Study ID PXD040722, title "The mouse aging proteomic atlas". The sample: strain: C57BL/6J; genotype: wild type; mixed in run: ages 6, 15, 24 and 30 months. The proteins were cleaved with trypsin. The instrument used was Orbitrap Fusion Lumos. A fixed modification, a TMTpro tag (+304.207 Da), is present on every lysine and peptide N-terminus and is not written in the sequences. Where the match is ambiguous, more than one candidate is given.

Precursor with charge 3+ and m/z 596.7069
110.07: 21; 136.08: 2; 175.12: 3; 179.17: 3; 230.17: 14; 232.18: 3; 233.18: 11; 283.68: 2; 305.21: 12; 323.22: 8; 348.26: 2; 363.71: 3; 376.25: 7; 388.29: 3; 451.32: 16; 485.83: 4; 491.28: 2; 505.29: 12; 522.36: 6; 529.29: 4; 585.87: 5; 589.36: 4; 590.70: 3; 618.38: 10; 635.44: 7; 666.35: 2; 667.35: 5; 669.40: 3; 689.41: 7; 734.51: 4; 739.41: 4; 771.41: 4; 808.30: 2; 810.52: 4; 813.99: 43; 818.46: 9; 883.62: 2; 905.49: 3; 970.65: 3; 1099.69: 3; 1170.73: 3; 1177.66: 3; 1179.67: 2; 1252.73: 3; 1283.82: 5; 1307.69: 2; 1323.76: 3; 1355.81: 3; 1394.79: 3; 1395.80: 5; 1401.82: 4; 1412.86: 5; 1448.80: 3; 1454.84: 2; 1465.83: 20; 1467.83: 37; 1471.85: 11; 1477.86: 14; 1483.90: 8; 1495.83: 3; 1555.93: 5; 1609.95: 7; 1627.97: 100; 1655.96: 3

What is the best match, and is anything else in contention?
AEIASKEK (confidence 95%)

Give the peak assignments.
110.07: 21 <?>; 136.08: 2 <?>; 175.12: 3 <?>; 179.17: 3 <?>; 230.17: 14 <?>; 232.18: 3 <?>; 233.18: 11 <?>; 283.68: 2 <?>; 305.21: 12 <whole tag>; 323.22: 8 <?>; 348.26: 2 <a1>; 363.71: 3 <?>; 376.25: 7 <b1>; 388.29: 3 <?>; 451.32: 16 <y1>; 485.83: 4 <?>; 491.28: 2 <?>; 505.29: 12 <b2>; 522.36: 6 <?>; 529.29: 4 <?>; 585.87: 5 <y5^2>; 589.36: 4 <?>; 590.70: 3 <precursor-18^3>; 618.38: 10 <b3>; 635.44: 7 <?>; 666.35: 2 <?>; 667.35: 5 <?>; 669.40: 3 <b7^2>; 689.41: 7 <b4>; 734.51: 4 <?>; 739.41: 4 <?>; 771.41: 4 <?>; 808.30: 2 <?>; 810.52: 4 <?>; 813.99: 43 <?>; 818.46: 9 <?>; 883.62: 2 <?>; 905.49: 3 <?>; 970.65: 3 <?>; 1099.69: 3 <y4>; 1170.73: 3 <y5>; 1177.66: 3 <?>; 1179.67: 2 <?>; 1252.73: 3 <?>; 1283.82: 5 <y6>; 1307.69: 2 <?>; 1323.76: 3 <?>; 1355.81: 3 <?>; 1394.79: 3 <?>; 1395.80: 5 <?>; 1401.82: 4 <?>; 1412.86: 5 <y7>; 1448.80: 3 <?>; 1454.84: 2 <?>; 1465.83: 20 <?>; 1467.83: 37 <?>; 1471.85: 11 <?>; 1477.86: 14 <?>; 1483.90: 8 <?>; 1495.83: 3 <?>; 1555.93: 5 <?>; 1609.95: 7 <?>; 1627.97: 100 <?>; 1655.96: 3 <?>

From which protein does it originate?
Protein Red (Ik, Q9Z1M8), residues 176 to 183.

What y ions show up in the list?
y1, y4, y5, y6 and y7.

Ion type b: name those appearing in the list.
b1, b2, b3, b4 and b7.

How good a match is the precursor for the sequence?
With a calculated m/z of 596.7064, the error comes to +0.8 ppm.